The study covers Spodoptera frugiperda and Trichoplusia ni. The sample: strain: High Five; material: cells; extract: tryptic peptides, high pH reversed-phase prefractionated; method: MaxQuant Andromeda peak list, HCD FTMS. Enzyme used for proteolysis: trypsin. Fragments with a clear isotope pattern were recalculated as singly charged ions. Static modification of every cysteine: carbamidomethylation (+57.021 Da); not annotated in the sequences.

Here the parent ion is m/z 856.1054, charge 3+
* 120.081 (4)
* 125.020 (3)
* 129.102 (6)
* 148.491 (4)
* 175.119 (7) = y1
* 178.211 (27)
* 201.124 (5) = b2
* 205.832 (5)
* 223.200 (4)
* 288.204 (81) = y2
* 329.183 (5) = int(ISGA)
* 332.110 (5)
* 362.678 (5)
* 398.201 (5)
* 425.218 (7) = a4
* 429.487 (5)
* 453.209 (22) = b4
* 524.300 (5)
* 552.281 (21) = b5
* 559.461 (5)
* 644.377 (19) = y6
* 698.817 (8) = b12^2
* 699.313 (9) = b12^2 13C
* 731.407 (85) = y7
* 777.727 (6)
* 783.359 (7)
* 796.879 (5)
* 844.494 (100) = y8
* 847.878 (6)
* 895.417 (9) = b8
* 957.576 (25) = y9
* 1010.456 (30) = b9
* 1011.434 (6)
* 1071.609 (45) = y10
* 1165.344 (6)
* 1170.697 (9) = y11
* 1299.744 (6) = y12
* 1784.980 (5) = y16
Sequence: VTDHVN[Deamidated]DLDKEEVNIISGALDLR [fairly confident]
Modified residues: deamidation on N6
Monoisotopic mass: 2565.2922 Da
Share of listed intensity explained: 81%
Neutral mass: 2565.294 Da
Order not fixed by the main ion series: V1-T2, D3-H4, N6-D7, K10-E11, G18-D21